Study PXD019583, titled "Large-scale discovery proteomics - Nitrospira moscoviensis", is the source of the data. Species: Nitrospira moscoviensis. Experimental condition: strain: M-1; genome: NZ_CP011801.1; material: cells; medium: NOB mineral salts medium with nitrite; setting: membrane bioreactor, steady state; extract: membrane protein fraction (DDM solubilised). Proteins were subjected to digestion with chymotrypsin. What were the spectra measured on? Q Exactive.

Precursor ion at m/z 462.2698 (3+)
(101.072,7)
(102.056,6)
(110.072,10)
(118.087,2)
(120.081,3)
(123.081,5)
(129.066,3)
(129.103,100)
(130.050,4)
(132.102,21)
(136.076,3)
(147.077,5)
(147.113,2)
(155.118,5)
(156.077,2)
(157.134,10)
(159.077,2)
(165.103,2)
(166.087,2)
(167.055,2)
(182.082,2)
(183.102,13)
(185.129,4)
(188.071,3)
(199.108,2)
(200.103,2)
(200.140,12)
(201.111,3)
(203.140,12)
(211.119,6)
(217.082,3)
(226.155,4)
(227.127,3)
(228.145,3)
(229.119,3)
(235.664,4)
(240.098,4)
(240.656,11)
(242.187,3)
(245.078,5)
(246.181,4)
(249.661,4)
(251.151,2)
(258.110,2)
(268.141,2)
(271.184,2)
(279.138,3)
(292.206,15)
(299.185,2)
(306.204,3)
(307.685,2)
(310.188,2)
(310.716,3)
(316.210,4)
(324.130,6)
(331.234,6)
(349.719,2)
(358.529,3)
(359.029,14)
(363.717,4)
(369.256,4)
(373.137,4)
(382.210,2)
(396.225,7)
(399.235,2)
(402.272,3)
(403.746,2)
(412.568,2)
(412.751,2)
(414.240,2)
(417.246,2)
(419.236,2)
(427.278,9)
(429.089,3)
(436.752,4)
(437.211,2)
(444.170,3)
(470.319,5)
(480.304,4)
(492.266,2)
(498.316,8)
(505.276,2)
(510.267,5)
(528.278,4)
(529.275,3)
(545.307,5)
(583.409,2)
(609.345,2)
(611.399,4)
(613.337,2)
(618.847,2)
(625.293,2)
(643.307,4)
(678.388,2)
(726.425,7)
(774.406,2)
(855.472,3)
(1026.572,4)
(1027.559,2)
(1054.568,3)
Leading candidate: ARAKALDEQAKAL - near certain
Modifications: none; Chemical formula: C59H105N19O19; Theoretical neutral mass: 1383.7834 Da; Intensity explained: 30%; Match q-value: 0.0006; Taxon: Nitrospira moscoviensis; Residues whose order the peaks leave open: A1-R2
Fragment ions:
- Q immonium, 101.072
- E immonium, 102.056
- y1, 132.102
- y2-H2O, 185.129
- y2, 203.140
- b2-NH3, 211.119
- b2, 228.145
- b5-H2O^2, 240.656
- b5^2, 249.661
- b3, 299.185
- b6^2, 306.204
- y3, 331.234
- b7^2, 363.717
- internal DEQ, 373.137
- internal QAKA, 399.235
- y4, 402.272
- b8-H2O^2, 419.236
- b4, 427.278
- internal DEQA, 444.170
- a5, 470.319
- b5-H2O, 480.304
- b9^2, 492.266
- b5, 498.316
- a6, 583.409
- b6, 611.399
- b7, 726.425
- y7, 774.406
- b8, 855.472
- a10, 1026.572
- b10, 1054.568